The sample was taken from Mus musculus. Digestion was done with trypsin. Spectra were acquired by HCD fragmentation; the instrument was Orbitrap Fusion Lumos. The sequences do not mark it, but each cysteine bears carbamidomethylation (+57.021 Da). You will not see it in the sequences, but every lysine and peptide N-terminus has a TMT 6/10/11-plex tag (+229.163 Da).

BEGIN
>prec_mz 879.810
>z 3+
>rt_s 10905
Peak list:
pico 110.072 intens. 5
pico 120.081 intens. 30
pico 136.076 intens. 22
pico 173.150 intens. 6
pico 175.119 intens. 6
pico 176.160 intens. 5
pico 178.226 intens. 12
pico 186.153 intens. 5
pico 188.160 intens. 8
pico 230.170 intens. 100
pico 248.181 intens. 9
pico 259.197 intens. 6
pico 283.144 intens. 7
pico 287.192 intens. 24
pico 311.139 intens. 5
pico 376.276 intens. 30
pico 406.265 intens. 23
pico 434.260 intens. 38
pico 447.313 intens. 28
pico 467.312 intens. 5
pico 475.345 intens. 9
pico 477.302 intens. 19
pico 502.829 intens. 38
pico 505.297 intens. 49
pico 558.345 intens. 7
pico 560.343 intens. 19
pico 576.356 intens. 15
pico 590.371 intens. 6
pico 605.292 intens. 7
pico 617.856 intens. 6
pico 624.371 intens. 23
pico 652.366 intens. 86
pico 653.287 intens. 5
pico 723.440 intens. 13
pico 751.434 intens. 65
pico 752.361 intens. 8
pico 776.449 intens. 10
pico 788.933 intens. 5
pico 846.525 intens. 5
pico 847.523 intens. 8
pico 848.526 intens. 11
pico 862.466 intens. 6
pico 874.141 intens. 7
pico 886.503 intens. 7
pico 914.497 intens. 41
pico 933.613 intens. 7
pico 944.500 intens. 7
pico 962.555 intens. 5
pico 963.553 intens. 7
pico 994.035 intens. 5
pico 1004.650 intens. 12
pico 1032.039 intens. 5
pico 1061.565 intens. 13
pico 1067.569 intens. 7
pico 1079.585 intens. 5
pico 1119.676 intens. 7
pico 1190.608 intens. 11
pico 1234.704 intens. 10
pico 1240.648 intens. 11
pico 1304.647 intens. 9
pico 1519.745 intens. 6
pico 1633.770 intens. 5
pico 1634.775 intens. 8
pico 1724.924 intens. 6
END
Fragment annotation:
- 376.276: y_1 +K
- 447.313: y_2 +A
- 576.356: y_3 +E
- 933.613: y_4 +K
- 467.312: y_4^2
- 1004.650: y_5 +A
- 502.829: y_5^2
- 1119.676: y_6 +D
- 560.343: y_6^2
- 1234.704: y_7 +D
- 617.856: y_7^2
- 788.933: y_10^2 +ENV
- 862.466: y_11^2 +F
- 287.192: b_1 +G
- 434.260: b_2 +F
- 505.297: b_3 +A
- 652.366: b_4 +F
- 751.434: b_5 +V
- 914.497: b_6 +Y
- 1061.565: b_7 +F
- 1190.608: b_8 +E
- 1304.647: b_9 +N
- 1633.770: b_12 +VDD
- 558.345: y_3-H2O
- 259.197: a_1
- 406.265: a_2
- 477.302: a_3
- 624.371: a_4
- 723.440: a_5
- 886.503: a_6
- 874.141: precursor-NH3^3
- 283.144: int. YF-CO
- 311.139: int. YF
- 120.081: imm. F
- 136.076: imm. Y
- 230.170: whole tag
- 1634.775: b_12 iso1
Putative peptide: GFAFVYFENVDDAKEAK
Estimated confidence: 99%
Mods: only the fixed ones | Chemical formula: C115[13C]12H188N23[15N]3O34 | From protein: Transformer-2 protein homolog beta (Tra2b, P62996) | Residues: 160-176 | Species: Mus musculus